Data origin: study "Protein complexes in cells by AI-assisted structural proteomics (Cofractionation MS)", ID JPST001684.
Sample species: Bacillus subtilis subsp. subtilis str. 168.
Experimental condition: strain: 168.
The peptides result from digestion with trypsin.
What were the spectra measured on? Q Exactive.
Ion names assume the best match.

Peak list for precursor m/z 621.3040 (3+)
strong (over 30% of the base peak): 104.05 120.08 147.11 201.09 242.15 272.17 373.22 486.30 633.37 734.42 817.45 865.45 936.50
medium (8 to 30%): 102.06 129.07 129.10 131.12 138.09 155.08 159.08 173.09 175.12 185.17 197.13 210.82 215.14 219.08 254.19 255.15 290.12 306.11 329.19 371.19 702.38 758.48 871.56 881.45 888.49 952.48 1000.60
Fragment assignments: imm E 102.06, imm F 120.08, y1-H2O 129.10, y1 147.11, y7 702.38
Top candidate: NGFEVVAEAENGAQAVEK, low
Precursor neutral mass: 1860.890 Da